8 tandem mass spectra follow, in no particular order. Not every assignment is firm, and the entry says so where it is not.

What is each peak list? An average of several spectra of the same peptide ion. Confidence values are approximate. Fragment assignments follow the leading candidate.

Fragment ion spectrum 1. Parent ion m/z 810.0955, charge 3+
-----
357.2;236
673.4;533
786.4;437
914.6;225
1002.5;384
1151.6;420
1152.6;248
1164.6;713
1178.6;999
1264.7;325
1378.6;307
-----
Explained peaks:
y6	673.4
y7	786.4
y8	914.6
y10	1164.6
b11	1151.6
b12	1264.7
b11 M+1	1152.6
Shortlist:
1. LKPEGQAALDQLYSQLSNLDPK | 60%

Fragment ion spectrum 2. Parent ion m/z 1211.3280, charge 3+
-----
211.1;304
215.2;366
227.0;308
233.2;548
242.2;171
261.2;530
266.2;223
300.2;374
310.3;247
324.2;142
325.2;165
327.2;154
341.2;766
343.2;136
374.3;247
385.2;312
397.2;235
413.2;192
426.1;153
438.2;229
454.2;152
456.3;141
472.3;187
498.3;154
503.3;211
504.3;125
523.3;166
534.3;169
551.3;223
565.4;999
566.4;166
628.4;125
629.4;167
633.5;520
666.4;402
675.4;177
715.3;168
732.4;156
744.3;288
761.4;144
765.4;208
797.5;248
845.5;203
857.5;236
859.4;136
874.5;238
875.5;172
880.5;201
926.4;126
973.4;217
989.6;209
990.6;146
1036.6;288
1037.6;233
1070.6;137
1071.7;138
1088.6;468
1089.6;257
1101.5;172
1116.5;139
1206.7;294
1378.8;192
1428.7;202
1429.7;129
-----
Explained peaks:
y2	266.2
y3	397.2
y5	565.4
y6	666.4
y7	765.4
y8	880.5
y10	1036.6
y12	1206.7
y14	1378.8
b2	215.2
b4	456.3
b6	628.4
b9	989.6
b10	1088.6
b13	1428.7
b3-H2O	310.3
b8-H2O	857.5
b10-H2O	1070.6
b10-NH3	1071.7
a3	300.2
y5 M+1	566.4
b9 M+1	990.6
y10 M+1	1037.6
b10 M+1	1089.6
b13 M+1	1429.7
Shortlist:
1. ITLQN(deam)GKL(+6)NVPENPIIPYIEGDGIGVDVTPAML(+6)K | 85%
PTMs: deamidation on N5, a heavy SILAC label on L8 and a heavy SILAC label on L33
Bond coverage: 15 of 33

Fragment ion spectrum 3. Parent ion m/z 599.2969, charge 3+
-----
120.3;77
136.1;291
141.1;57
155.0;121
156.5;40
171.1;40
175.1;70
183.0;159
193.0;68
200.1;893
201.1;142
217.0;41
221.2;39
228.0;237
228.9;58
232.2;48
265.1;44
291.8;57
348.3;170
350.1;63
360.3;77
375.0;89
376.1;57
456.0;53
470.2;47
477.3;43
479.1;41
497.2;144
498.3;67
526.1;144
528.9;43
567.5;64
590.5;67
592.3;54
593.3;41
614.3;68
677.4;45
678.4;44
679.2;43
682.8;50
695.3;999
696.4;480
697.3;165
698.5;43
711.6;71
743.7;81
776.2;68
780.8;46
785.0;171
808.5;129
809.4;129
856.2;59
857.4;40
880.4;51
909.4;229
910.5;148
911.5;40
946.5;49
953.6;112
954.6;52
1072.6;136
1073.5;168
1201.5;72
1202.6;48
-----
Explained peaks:
y1	175.1
y2	232.2
y3	360.3
y4	497.2
y6	695.3
y7	808.5
y8	909.4
y9	1072.6
y6-H2O	677.4
a3 or y6²⁺	348.3
F immonium	120.3
Y immonium	136.1
y6 M+1	696.4
y8 M+1	910.5
Shortlist:
1. N(deam)IFGYQYTIPTHQGR | 95%
PTMs: deamidation on N1
Bond coverage: 8 of 14

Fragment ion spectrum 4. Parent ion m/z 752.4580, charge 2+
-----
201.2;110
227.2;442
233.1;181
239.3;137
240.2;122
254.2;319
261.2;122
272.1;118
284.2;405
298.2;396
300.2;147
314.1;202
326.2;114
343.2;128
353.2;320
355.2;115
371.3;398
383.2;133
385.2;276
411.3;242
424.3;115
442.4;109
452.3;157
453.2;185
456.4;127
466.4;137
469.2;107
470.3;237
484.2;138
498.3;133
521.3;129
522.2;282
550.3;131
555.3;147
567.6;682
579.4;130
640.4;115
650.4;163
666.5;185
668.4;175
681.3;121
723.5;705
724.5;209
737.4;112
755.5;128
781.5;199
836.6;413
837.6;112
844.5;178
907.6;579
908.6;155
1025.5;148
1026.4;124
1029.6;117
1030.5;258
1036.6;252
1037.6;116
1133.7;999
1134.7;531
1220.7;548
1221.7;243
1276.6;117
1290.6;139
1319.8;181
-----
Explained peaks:
y6	666.5
y7	723.5
y8	836.6
y9	907.6
y10	1036.6
y11	1133.7
y11²⁺	567.6
y12	1220.7
y13	1319.8
b3	284.2
b4	371.3
b7	668.4
b8	781.5
y4-H2O	442.4
b4-H2O	353.2
b7-H2O	650.4
a4	343.2
a7	640.4
b6-H2O or y5	579.4
y7 M+1	724.5
y8 M+1	837.6
y9 M+1	908.6
y10 M+1	1037.6
y11 M+1	1134.7
y12 M+1	1221.7
Shortlist:
1. ALVSPEAIGSL(+6)IVTK | 99%
PTMs: a heavy SILAC label on L11
Bond coverage: 8 of 14

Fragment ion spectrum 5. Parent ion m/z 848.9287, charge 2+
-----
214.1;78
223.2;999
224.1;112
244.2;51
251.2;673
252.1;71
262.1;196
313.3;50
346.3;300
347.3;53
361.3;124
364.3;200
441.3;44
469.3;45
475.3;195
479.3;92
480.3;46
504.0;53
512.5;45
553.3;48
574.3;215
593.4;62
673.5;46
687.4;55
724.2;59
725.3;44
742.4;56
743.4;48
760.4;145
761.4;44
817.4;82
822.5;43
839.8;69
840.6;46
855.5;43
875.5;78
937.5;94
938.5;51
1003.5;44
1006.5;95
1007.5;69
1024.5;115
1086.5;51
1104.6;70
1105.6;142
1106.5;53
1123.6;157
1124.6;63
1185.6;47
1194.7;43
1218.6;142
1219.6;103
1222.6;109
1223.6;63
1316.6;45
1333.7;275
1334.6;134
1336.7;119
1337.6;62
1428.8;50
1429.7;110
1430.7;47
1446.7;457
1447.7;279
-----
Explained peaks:
y2	262.1
y3	361.3
y4	475.3
y5	574.3
y6	673.5
y7	760.4
y8	875.5
y9	1003.5
y10	1104.6
y11	1218.6
y12	1333.7
y13	1446.7
b2	251.2
b3	364.3
b4	479.3
b5	593.4
b7	822.5
b8	937.5
b9	1024.5
b10	1123.6
b11	1222.6
b12	1336.7
y2-H2O	244.2
y7-H2O	742.4
y10-H2O	1086.5
y12-NH3	1316.6
y13-H2O	1428.8
y13-NH3	1429.7
b3-H2O	346.3
b9-H2O	1006.5
b10-H2O	1105.6
a2	223.2
a11	1194.7
y7 M+1	761.4
b8 M+1	938.5
b10 M+1	1124.6
y11 M+1	1219.6
b11 M+1	1223.6
y12 M+1	1334.6
b12 M+1	1337.6
y13-NH3 M+1	1430.7
y13 M+1	1447.7
Shortlist:
1. HIIN(deam)NTQDSVVNVDK | 85%
2. HIINN(deam)TQDSVVNVDK | 10%
The doubt is over which residue is modified.
PTMs: deamidation on N4
Bond coverage: 12 of 14

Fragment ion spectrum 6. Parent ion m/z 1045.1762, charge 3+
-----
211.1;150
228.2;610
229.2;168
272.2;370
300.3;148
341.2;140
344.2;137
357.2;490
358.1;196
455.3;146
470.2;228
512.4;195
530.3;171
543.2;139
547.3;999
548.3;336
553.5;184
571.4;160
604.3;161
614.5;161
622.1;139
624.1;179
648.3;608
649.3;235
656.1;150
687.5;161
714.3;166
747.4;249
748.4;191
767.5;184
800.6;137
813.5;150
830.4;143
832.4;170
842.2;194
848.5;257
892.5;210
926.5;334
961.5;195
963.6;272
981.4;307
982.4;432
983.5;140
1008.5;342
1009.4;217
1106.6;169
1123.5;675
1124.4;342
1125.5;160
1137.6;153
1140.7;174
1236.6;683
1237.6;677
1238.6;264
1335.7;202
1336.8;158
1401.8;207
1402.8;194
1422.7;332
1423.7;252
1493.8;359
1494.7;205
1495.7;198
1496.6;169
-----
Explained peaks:
y5	547.3
y6	648.3
y7	747.4
y8	848.5
y9	1008.5
y10	1123.5
y11	1236.6
y12	1335.7
y13	1422.7
y14	1493.8
b2	228.2
b3	357.2
b4	470.2
b5	571.4
b7	813.5
b8	926.5
y5-NH3	530.3
y8-H2O	830.4
b2-NH3	211.1
y5 M+1	548.3
y6 M+1	649.3
y9 M+1	1009.4
y10 M+1	1124.4
y12 M+1	1336.8
y13 M+1	1423.7
y14 M+1	1494.7
Shortlist:
1. NLEITQNLAGGAEN(deam)TLASVLDC(cam)TVTPMGSR | 95%
PTMs: deamidation on N14 and carbamidomethylation on C22
Bond coverage: 16 of 29

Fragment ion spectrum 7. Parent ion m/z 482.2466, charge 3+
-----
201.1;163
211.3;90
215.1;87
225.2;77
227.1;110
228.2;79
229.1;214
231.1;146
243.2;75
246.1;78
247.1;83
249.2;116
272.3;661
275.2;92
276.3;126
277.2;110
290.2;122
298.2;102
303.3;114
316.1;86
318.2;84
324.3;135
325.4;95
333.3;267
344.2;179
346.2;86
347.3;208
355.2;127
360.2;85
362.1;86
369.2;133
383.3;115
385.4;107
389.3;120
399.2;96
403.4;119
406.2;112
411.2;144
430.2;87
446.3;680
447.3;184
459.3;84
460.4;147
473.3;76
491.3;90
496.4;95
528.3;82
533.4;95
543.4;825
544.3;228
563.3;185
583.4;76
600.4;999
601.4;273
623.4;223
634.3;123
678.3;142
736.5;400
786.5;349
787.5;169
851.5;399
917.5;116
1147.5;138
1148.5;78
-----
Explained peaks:
y2	276.3
y3	389.3
y4	446.3
y5	543.4
y5²⁺	272.3
y6	600.4
y7	786.5
y8	917.5
y8²⁺	459.3
y10	1147.5
b3	298.2
b5	528.3
y6-NH3	583.4
b9-H2O²⁺	491.3
y4 M+1	447.3
y5 M+1	544.3
y6 M+1	601.4
y7 M+1	787.5
y10 M+1	1148.5
Shortlist:
1. ALLN(deam)DMWGPGLTR | 99%
PTMs: deamidation on N4
Bond coverage: 8 of 12

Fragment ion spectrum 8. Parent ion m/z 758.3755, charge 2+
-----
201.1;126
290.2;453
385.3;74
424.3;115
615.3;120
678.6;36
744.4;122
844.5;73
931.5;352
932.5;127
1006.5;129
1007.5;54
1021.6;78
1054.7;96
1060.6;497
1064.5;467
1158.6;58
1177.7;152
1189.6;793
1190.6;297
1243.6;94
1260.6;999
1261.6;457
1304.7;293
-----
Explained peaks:
y2	290.2
y7	931.5
y8	1060.6
y9	1189.6
y10	1260.6
y10-NH3	1243.6
y11-H2O²⁺	678.6
y7 M+1	932.5
y9 M+1	1190.6
y10 M+1	1261.6
Shortlist:
1. AAIAEENWLLDDR | 90%
PTMs: none
Bond coverage: 5 of 12

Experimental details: Organism: Escherichia coli. The method of fragmentation was HCD. Low-resolution MS/MS; allow 0.5 m/z on fragment masses.